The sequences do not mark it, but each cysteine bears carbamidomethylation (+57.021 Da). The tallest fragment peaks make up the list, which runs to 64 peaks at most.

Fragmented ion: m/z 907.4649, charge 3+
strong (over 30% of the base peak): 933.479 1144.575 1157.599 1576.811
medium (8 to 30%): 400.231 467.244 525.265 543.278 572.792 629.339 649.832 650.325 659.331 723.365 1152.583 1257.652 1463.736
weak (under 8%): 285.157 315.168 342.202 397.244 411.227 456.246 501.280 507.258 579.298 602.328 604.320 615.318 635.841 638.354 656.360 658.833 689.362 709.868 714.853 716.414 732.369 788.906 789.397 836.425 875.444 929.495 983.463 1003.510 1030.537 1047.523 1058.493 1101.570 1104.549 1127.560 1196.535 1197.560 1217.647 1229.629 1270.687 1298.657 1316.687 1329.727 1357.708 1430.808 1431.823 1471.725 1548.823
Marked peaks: 400.231 is y(4), 456.246 is b(8)-H2O 2+, 467.244 is y(9) 2+, 501.280 is y(5), 507.258 is b(9)-NH3 2+, 572.792 is y(11) 2+, 602.328 is y(6), 604.320 is b(5), 615.318 is b(11) 2+, 629.339 is y(12) 2+, 649.832 is b(12)-H2O 2+, 650.325 is b(12)-NH3 2+, 658.833 is b(12) 2+, 659.331 is b(12) 2+ isotope, 689.362 is y(7), 723.365 is b(13)-H2O 2+, 732.369 is b(13) 2+, 788.906 is b(14) 2+, 836.425 is y(8), 929.495 is b(8), 933.479 is y(9), 1030.537 is b(9), 1047.523 is y(10), 1101.570 is b(10), 1127.560 is y(11)-NH3, 1144.575 is y(11), 1152.583 is b(21)-NH3 2+, 1229.629 is b(11), 1257.652 is y(12), 1298.657 is b(12)-H2O, 1463.736 is b(13), 1548.823 is a(14), 1576.811 is b(14)
Peptide: GYLNRPDLTAQSFLPNPFSTTPGAR
Reliability: high, 99%
Other possibilities: none
Precursor error: +0.4 ppm | Matched intensity: 60% | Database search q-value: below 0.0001 | From protein: Non-ribosomal peptide synthase (MXAN_4598, Q1D3K7) | Precursor neutral mass: 2719.373 Da
Likely co-fragmented peptide: EVLNSIPGLEVVEMQR (2+), giving 342.202 is b(3), 543.278 is b(5), 656.360 is b(6), 1157.599 is y(10), 1270.687 is y(11), 1357.708 is y(12)

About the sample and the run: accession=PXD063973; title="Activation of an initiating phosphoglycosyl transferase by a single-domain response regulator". The specimen is from Myxococcus xanthus DK 1622. Sample details: strain: DK1622 background; material: cells. The peptides result from digestion with trypsin. The spectra come from Orbitrap Exploris 480, and fragmentation was by HCD.